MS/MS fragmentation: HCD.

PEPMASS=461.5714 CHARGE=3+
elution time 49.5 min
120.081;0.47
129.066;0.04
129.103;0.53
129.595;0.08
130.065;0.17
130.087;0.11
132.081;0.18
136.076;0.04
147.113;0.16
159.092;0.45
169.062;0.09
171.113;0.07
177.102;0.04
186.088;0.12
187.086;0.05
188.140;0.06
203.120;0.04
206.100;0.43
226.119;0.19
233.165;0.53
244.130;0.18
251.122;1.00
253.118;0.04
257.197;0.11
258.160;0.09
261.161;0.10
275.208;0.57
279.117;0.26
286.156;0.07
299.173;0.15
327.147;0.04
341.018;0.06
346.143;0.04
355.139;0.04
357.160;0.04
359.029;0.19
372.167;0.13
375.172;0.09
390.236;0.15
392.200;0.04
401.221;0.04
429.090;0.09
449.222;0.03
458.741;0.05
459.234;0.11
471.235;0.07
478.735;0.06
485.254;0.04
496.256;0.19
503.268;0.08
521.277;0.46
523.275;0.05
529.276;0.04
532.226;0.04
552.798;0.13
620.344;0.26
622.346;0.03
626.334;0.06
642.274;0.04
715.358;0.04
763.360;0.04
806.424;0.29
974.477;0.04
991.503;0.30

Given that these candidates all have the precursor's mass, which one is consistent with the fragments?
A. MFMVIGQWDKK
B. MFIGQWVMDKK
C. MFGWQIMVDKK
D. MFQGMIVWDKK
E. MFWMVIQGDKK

B, sequence MFIGQWVMDKK.

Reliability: 99%
Identified fragments:
251.122,a2
275.208,y2
233.165,internal FI-28
129.103,y1-18
120.081,immonium F
521.277,y4
159.092,immonium W
991.503,y8
806.424,y6
620.344,y5
279.117,b2
496.256,y8^2+
244.130,internal DK
147.113,y1
390.236,y3
299.173,internal IGQ
552.798,y9^2+
372.167,internal GQW
186.088,internal GQ
130.087,y1-17
257.197,y2-18
459.234,y7-17^2+
261.161,internal FI
375.172,internal MDK
258.160,internal WV-28
503.268,y4-18
129.595,y2-17^2+
471.235,internal GQWV
286.156,internal WV
171.113,internal IG
626.334,y10^2+
458.741,y7-18^2+
346.143,internal VMD
974.477,y8-17
392.200,b3
763.360,b6
485.254,internal IGQW
532.226,internal WVMD
449.222,b4